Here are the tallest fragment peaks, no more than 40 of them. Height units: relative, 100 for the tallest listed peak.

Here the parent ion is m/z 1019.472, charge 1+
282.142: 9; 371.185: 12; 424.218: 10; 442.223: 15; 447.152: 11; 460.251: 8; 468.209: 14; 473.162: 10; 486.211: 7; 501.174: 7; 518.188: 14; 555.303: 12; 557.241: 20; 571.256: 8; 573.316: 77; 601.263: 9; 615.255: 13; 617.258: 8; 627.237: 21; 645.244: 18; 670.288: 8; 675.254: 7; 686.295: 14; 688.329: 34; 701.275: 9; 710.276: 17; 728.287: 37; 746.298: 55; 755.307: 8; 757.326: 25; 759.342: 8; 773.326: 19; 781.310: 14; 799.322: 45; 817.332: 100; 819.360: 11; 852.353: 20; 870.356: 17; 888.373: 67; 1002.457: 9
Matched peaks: internal PTTA 371.185, internal PTTAA 442.223, b4 447.152, internal EMDP 473.162, y6-H2O 555.303, y6 573.316, a6 617.258, b6-H2O 627.237, b6 645.244, y7 688.329, b7-H2O 728.287, b7 746.298, b8-H2O 799.322, b8 817.332, y8 819.360, b9-H2O 870.356, b9 888.373, p-NH3 1002.457
Assignment: AEMDPTTAAL (confidence 0.99)
PTMs: none | Calculated monoisotopic mass: 1018.4641 Da | Intensity explained: 68% | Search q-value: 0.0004 | Protein match: Histone acetyltransferase KAT8 (KAT8, Q9H7Z6) | Location: 157-166 | Precursor neutral mass: 1018.465 Da | Residues the ladder does not order: A1-E2, P5-T6

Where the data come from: Species sampled: Homo sapiens. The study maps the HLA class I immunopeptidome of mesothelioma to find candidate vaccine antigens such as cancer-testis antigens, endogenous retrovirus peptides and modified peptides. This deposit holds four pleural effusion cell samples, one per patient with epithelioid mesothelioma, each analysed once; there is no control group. Sample details: material: pleural effusion cells; clinical group: epithelioid malignant pleural mesothelioma; extract: HLA class I peptides (W6/32 immunoprecipitation). Digestion: none; peptides measured without protease treatment. For these measurements the instrument was Bruker Daltonics timsTOF series.